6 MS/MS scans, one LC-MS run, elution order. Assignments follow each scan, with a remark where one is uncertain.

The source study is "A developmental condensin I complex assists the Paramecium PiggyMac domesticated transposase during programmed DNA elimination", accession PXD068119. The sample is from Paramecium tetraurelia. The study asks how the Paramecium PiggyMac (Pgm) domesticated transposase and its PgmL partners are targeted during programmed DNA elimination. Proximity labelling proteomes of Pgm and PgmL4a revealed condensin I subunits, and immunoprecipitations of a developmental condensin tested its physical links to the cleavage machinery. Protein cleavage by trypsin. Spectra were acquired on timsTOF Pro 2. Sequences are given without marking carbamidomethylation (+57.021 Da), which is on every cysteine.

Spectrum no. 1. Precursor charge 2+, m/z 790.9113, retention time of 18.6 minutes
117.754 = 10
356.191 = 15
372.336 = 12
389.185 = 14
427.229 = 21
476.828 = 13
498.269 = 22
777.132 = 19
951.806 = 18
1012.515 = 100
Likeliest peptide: AAAAAAAAPAGGAAAGGAAGGK, probability 60%
Fragment annotation:
| m/z | ion |
|---|---|
| 356.191 | b5 |
| 427.229 | b6 |
| 498.269 | b7 |
| 1012.515 | y14 |

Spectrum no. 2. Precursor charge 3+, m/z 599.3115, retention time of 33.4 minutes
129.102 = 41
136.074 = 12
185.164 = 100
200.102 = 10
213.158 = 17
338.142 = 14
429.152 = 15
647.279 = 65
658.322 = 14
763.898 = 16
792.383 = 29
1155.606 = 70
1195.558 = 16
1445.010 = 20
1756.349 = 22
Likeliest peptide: VIGPNCPGIIKPNECK, probability 90%
Modifications: only the fixed ones
Calculated mass: 1794.9121 Da
Bonds covered: 4 of 15
Residues whose order the peaks leave open: V1-I2, G3-N5, P7-K11, P12-K16
Fragment annotation:
| m/z | ion |
|---|---|
| 129.102 | y1-H2O |
| 185.164 | a2 |
| 213.158 | b2 |
| 429.152 | internal GPNC |
| 647.279 | y5 |
| 658.322 | y11(2+) |
| 792.383 | y14(2+) |
| 1155.606 | y10 |

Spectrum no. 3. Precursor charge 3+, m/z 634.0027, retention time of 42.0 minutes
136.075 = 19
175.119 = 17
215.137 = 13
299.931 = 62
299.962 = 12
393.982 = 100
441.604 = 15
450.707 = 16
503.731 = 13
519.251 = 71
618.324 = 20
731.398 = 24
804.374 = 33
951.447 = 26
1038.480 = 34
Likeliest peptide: ITGFQTHTSPVIVSAGER, probability 90%
Modifications: none
Calculated mass: 1898.9850 Da
Bonds covered: 5 of 17
Residues whose order the peaks leave open: I1-T2, G3-V11, S14-E17
Fragment annotation:
| m/z | ion |
|---|---|
| 175.119 | y1 |
| 215.137 | b2 |
| 519.251 | y5 |
| 618.324 | y6 |
| 731.398 | y7 |

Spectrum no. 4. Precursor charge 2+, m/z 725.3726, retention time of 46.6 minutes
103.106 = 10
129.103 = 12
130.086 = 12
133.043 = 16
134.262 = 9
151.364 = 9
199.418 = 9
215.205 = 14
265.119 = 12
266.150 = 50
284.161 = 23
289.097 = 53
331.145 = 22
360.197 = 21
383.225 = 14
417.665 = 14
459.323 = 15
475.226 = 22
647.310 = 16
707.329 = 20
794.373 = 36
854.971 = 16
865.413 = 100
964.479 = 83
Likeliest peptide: TTPSVVAFTADGQR, probability 90%
Modifications: none
Calculated mass: 1448.7260 Da
Bonds covered: 6 of 13
Residues whose order the peaks leave open: T1-V5, T9-A10, G12-R14
Fragment annotation:
| m/z | ion |
|---|---|
| 266.150 | internal PSV-H2O |
| 284.161 | internal PSV |
| 360.197 | y3 |
| 383.225 | internal PSVV |
| 475.226 | y4 |
| 647.310 | y6 |
| 794.373 | y7 |
| 865.413 | y8 |
| 964.479 | y9 |

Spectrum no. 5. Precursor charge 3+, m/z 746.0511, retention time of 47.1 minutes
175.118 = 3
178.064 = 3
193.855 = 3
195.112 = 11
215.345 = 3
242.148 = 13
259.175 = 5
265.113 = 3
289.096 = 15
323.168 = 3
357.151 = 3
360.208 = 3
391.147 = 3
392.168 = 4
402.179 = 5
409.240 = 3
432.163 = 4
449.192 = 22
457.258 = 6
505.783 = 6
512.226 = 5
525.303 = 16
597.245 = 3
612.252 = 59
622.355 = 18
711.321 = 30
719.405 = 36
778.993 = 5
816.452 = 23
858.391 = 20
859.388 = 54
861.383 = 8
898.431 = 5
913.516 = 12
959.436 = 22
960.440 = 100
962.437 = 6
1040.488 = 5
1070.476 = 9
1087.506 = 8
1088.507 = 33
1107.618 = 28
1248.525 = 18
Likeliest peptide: AVANFNENPTAPPPPPPPPPSK, probability 90%
Modifications: none
Calculated mass: 2235.1324 Da
Bonds covered: 8 of 21
Residues whose order the peaks leave open: A1-A3, N4-A11, P18-K22
Fragment annotation:
| m/z | ion |
|---|---|
| 242.148 | b3 |
| 360.208 | y7(2+) |
| 457.258 | y9(2+) |
| 505.783 | y10(2+) |
| 525.303 | y5 |
| 622.355 | y6 |
| 719.405 | y7 |
| 816.452 | y8 |
| 913.516 | y9 |
| 1040.488 | b10-H2O |
| 1107.618 | y11 |

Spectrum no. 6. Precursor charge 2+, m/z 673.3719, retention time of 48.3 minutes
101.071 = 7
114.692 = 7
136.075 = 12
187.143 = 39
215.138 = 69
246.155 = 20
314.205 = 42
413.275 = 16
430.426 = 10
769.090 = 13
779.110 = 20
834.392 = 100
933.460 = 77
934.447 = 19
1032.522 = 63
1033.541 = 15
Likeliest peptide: TLVVVGTVTDDAR, probability 90%
Modifications: none
Calculated mass: 1344.7249 Da
Bonds covered: 5 of 12
Residues whose order the peaks leave open: T1-L2, G6-D11, A12-R13
Fragment annotation:
| m/z | ion |
|---|---|
| 187.143 | a2 |
| 215.138 | b2 |
| 246.155 | y2 |
| 314.205 | b3 |
| 413.275 | b4 |
| 834.392 | y8 |
| 933.460 | y9 |
| 1032.522 | y10 |